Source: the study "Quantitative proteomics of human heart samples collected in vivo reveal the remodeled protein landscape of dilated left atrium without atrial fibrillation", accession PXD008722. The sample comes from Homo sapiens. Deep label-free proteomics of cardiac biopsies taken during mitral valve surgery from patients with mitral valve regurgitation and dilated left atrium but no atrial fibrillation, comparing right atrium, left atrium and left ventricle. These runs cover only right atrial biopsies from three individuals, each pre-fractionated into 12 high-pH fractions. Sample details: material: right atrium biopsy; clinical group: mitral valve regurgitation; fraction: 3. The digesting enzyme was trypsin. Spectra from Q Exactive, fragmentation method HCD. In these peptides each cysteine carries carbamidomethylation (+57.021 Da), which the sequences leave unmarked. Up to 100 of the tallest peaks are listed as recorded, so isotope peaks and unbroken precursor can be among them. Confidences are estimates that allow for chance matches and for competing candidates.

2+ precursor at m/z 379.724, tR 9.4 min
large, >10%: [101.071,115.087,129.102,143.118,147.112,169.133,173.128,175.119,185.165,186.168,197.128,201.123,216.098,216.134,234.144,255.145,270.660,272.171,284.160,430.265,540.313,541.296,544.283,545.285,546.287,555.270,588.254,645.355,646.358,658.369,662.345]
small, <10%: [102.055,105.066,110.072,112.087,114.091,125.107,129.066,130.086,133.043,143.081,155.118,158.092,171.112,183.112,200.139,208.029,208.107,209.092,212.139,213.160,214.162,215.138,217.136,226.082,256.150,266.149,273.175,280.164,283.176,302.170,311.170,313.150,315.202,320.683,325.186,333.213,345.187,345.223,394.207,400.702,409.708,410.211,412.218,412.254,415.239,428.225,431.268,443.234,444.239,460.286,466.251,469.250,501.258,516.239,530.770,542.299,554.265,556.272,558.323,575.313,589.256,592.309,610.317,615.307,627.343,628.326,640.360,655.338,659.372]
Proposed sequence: LSQPVSK
Estimated confidence: secure, 99%
Monoisotopic mass: 757.4334 Da; Explained intensity: 46%; Bond coverage: 6 of 6; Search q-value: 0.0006; Source protein: Supervillin (SVIL, O95425); Protein positions: 825-831; Organism: Homo sapiens; Precursor neutral mass: 757.433 Da
Matched peaks: 430.265 y4, 645.355 y6, 234.144 y2, 541.296 y5-17, 173.128 a2, 101.071 Imm-Q, 540.313 y5-18, 129.102 y1-18, 284.160 internal PVS, 646.358 y6 M+1, 201.123 b2, 270.660 y5-18(2+), 147.112 y1, 216.134 y2-18, 431.268 y4 M+1, 333.213 y3, 412.218 internal SQPV, 311.170 b3-18, 558.323 y5, 313.150 internal SQP, 130.086 y1-17, 412.254 y4-18, 628.326 y6-17, 183.112 b2-18, 627.343 y6-18, 542.299 y5-17 M+1, 325.186 internal QPV, 217.136 y2-18 M+1, 315.202 y3-18, 266.149 internal PVS-18